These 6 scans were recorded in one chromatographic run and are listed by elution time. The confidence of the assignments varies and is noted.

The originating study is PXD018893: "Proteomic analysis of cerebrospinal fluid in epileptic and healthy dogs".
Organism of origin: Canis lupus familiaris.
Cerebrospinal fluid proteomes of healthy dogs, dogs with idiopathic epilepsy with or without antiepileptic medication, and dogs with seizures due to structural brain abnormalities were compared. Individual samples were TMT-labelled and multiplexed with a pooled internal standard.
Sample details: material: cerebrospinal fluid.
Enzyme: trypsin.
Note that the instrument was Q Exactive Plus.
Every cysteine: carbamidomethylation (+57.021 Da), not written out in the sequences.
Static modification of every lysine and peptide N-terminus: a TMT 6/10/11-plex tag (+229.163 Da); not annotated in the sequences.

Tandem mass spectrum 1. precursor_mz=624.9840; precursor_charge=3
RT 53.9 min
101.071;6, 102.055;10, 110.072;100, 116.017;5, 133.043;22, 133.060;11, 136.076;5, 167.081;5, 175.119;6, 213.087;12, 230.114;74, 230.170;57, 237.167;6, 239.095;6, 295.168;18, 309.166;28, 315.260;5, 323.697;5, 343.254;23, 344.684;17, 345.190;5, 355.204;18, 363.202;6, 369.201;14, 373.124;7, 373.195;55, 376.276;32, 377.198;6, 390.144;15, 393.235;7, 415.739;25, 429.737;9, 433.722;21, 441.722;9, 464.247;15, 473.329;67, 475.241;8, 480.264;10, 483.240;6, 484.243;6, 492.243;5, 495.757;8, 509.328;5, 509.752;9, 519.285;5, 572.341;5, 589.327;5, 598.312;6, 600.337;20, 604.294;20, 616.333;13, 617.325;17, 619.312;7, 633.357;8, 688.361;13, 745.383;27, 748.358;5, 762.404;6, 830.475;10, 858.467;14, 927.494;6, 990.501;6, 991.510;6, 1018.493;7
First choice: LPCH[+15.9949]ETQECPK, 55%; alternatively LP[+15.9949]CHETQECPK, 20%
Localization is not certain.
Interpreted peaks, assuming the first: y1+ 376.276 | y2+ 473.329 | y2++ 237.167 | y3+ 633.357 | y4+ 762.404 | y6+ 991.510 | b1+ 343.254 | b3+ 600.337 | b4++ 377.198 | b5++ 441.722 | b6++ 492.243 | y3-NH3+ 616.333 | y4-NH3+ 745.383 | y4-NH3++ 373.195 | b6-H2O++ 483.240 | a1+ 315.260 | a3+ 572.341 | parent-NH3+++ 619.312 | TQ internal 230.114 | imm. Q 101.071 | imm. E 102.055 | imm. H 110.072 | imm. C(cam) 133.043 | tag ion 230.170

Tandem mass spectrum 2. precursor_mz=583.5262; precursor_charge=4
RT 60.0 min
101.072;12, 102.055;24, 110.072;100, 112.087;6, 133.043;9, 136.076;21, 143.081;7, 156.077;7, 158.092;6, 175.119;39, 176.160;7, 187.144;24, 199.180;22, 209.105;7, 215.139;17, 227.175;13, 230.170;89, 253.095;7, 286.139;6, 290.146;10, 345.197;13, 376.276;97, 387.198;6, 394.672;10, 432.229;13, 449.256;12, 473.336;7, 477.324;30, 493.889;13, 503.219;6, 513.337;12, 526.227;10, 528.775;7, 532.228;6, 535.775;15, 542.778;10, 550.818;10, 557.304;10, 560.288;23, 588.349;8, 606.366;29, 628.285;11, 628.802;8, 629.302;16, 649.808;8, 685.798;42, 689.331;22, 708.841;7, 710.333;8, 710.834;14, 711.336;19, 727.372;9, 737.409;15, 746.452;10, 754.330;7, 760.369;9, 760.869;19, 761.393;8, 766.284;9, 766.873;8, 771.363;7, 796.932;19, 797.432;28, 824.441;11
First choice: DSQETSQLDDHSMETK + a sodium ion in place of a proton (+21.982 Da) (site open), 90%
Interpreted peaks: y1+ 376.276 | y2+ 477.324 | y3+ 606.366 | y4+ 737.409 | y5+ 824.441 | y11++ 771.363 | b1+ 345.197 | b2+ 432.229 | b3+ 560.288 | b4+ 689.331 | b11++ 754.330 | imm. Q 101.072 | imm. E 102.055 | imm. H 110.072 | tag ion 230.170

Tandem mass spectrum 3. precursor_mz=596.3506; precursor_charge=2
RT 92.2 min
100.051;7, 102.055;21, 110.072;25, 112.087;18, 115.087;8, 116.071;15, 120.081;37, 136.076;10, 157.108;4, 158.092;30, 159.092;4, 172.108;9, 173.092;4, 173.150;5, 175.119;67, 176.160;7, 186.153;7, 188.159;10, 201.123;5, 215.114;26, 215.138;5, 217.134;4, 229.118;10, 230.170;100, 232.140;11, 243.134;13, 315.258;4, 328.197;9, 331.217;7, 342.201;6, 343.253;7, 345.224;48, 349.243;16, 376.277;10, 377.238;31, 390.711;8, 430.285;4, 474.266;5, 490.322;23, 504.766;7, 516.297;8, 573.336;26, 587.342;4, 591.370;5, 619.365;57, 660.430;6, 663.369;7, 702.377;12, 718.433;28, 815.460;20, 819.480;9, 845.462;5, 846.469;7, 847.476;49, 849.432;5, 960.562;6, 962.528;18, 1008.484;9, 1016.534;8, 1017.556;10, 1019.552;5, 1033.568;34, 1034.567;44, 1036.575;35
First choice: FLEVEIGR, 99%
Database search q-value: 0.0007
Interpreted peaks: y1+ 175.119 | y2+ 232.140 | y3+ 345.224 | y4+ 474.266 | y5+ 573.336 | y6+ 702.377 | y7+ 815.460 | b1+ 377.238 | b2+ 490.322 | b3+ 619.365 | b4+ 718.433 | b5+ 847.476 | b6+ 960.562 | y1-H2O+ 157.108 | y1-NH3+ 158.092 | y2-NH3+ 215.114 | y3-NH3+ 328.197 | a1+ 349.243 | a3+ 591.370 | a5+ 819.480 | parent-H2O++ 587.342 | EV-CO internal 201.123 | LE-CO internal 215.138 | EV internal 229.118 | LE internal 243.134 | LEV internal 342.201 | imm. E 102.055 | imm. R-NH3 112.087 | imm. F 120.081 | tag ion 230.170

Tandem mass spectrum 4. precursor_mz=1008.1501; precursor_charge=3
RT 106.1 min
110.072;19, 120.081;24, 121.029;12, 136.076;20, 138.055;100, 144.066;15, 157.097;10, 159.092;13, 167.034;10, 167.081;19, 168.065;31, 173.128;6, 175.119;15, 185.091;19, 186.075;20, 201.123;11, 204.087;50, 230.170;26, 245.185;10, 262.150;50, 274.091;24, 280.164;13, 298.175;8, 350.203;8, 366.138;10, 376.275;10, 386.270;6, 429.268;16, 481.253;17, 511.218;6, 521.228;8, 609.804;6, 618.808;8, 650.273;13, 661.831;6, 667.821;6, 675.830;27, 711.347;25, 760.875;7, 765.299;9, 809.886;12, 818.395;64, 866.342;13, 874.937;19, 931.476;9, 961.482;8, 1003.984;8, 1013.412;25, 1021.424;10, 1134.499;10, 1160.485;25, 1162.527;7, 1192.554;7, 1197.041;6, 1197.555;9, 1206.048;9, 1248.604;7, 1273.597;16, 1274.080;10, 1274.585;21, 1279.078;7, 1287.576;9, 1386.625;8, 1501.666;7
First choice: RPTDFDTSSNAVDLLFFTDESGDSR picked at isotope +1, 99%
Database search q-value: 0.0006
Interpreted peaks: y1+ 175.119 | y2+ 262.150 | y5+ 521.228 | y6+ 650.273 | y7+ 765.299 | y8+ 866.342 | y9+ 1013.412 | y10+ 1160.485 | y13+ 1501.666 | b1+ 386.270 | b4++ 350.203 | b6+ 961.482 | b6++ 481.253 | b9++ 618.808 | b10++ 675.830 | b11++ 711.347 | b12++ 760.875 | b13++ 818.395 | b14++ 874.937 | b15++ 931.476 | b9-H2O++ 609.804 | b13-NH3++ 809.886 | FFTD internal 511.218 | imm. F 120.081 | tag ion 230.170

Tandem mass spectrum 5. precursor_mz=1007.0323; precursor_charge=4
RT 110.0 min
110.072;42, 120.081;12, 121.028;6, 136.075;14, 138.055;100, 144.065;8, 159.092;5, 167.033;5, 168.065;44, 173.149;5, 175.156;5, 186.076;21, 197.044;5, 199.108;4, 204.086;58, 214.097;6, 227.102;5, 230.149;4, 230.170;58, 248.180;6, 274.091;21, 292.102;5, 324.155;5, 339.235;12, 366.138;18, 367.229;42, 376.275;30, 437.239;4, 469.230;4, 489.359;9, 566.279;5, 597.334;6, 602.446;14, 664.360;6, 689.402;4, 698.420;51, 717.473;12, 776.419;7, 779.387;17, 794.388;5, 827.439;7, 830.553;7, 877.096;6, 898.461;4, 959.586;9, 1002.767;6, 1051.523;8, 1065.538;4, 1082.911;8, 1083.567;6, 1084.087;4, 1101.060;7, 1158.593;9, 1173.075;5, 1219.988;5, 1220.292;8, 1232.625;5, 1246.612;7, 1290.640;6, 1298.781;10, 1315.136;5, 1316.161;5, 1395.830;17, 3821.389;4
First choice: HPAEN[+0.9840]GKPNFLNCYVSGFHPPEIEIDLLK picked at isotope +1, 90%
Protein's organism: Canis lupus
Interpreted peaks: y1+ 376.275 | y2+ 489.359 | y3+ 602.446 | y4+ 717.473 | y5+ 830.553 | y6+ 959.586 | y9+ 1298.781 | y10+ 1395.830 | y10++ 698.420 | y28+++ 1219.988 | b1+ 367.229 | b4+ 664.360 | b5+ 779.387 | b7++ 597.334 | b10++ 776.419 | b14++ 1051.523 | b15++ 1101.060 | b17++ 1173.075 | b18++ 1246.612 | b19++ 1315.136 | b19+++ 877.096 | b24+++ 1065.538 | y10-H2O++ 689.402 | a1+ 339.235 | PE-CO internal 199.108 | PE internal 227.102 | PPE internal 324.155 | PPEI internal 437.239 | PEIE internal 469.230 | PPEIE internal 566.279 | PAEN[+0.9840]GK internal 827.439 | imm. H 110.072 | imm. F 120.081 | imm. Y 136.075 | tag ion 230.170

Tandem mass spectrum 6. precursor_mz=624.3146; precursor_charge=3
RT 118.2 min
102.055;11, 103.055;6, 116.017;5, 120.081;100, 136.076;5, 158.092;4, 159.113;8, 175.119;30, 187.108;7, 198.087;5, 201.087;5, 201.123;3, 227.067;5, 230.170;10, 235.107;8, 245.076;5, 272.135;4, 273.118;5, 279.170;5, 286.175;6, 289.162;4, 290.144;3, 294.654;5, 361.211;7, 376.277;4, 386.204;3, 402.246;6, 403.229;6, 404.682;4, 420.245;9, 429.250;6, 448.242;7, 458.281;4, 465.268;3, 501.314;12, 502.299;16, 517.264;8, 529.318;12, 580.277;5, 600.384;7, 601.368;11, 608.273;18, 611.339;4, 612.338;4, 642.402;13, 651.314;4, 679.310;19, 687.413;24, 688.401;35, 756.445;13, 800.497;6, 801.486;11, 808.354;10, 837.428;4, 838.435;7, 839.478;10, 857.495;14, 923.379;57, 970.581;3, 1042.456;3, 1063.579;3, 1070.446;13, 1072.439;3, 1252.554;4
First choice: MSCAEDFLSVVLN[+0.9840]R, 95%
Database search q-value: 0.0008 | Protein's organism: Canis lupus
Interpreted peaks: y1+ 175.119 | y2+ 290.144 | y3+ 403.229 | y4+ 502.299 | y5+ 601.368 | y6+ 688.401 | y7+ 801.486 | y9+ 1063.579 | b1+ 361.211 | b2+ 448.242 | b3+ 608.273 | b4+ 679.310 | b5+ 808.354 | b6+ 923.379 | b7+ 1070.446 | y1-NH3+ 158.092 | y2-H2O+ 272.135 | y2-NH3+ 273.118 | y3-NH3+ 386.204 | b9-H2O+ 1252.554 | a2+ 420.245 | a3+ 580.277 | a4+ 651.314 | a7+ 1042.456 | SV-CO internal 159.113 | SV internal 187.108 | AE internal 201.087 | LS internal 201.123 | ED-H2O internal 227.067 | ED internal 245.076 | SVV internal 286.175 | imm. E 102.055 | imm. F 120.081 | tag ion 230.170